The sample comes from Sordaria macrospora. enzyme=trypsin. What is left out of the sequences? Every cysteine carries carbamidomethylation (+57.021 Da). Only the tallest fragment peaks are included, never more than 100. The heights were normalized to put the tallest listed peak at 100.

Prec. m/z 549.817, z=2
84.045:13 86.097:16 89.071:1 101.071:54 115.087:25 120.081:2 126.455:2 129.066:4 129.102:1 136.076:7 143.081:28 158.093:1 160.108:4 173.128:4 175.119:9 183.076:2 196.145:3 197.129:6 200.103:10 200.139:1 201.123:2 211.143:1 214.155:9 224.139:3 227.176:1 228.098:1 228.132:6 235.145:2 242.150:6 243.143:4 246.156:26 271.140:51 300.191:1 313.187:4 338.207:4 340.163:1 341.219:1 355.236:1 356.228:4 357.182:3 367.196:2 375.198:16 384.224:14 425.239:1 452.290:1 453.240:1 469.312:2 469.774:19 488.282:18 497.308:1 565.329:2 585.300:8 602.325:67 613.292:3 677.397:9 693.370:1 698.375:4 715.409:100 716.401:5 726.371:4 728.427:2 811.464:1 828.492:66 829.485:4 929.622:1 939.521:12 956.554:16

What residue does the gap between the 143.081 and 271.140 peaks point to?
Measured gap 128.059 versus residue mass 128.059: a match to glutamine (Q).

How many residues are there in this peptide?
10 residues in total.

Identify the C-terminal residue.
Arginine (R)

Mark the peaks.
imm E-18 at 84.045; imm L/I at 86.097; imm Q at 101.071; a2 at 115.087; b2 at 143.081; y1-17 at 158.093; y1 at 175.119; int AQ at 200.103; int LN-28 at 200.139; int QL-28 at 214.155; int LL at 227.176; int LN at 228.132; int QL at 242.150; a3 at 243.143; y2 at 246.156; b3 at 271.140; int AQL at 313.187; int LLN at 341.219; int QLL at 355.236; a4 at 356.228; b4-17 at 367.196; y3 at 375.198; b4 at 384.224; a5 at 469.312; y8-18^2 at 469.774; y4 at 488.282; b5 at 497.308; y5-17 at 585.300; y5 at 602.325; y6-17 at 698.375; y6 at 715.409; y7-17 at 811.464; y7 at 828.492; y8-17 at 939.521; y8 at 956.554

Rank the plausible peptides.
AAQLLNLEAR, firm, 99%